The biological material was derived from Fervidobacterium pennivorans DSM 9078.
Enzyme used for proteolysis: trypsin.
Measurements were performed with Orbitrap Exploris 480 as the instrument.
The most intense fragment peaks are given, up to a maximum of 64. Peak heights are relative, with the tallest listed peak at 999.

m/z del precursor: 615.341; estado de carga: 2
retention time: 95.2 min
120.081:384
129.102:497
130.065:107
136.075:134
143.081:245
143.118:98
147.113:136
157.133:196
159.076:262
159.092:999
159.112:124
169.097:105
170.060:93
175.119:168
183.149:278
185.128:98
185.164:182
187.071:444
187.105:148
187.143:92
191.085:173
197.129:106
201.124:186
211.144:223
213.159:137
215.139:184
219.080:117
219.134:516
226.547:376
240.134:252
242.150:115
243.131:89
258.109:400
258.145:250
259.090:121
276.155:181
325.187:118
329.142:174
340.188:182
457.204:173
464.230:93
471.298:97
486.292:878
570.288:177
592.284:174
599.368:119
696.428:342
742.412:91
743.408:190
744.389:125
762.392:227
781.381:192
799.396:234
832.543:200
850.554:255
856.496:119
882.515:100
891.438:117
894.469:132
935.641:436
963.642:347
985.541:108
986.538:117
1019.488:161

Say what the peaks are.
m/z 219.134: y_2
m/z 187.071: b_2
m/z 258.109: b_3
m/z 329.142: b_4
m/z 457.204: b_5
m/z 570.288: b_6
m/z 799.396: b_8
m/z 201.124: y_2-H2O
m/z 781.381: b_8-H2O
m/z 894.469: b_9-H2O
m/z 159.076: a_2

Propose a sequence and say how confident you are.
DAAAQIQTLVLS
Confidence in the match: 0.99

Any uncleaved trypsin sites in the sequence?
No missed sites.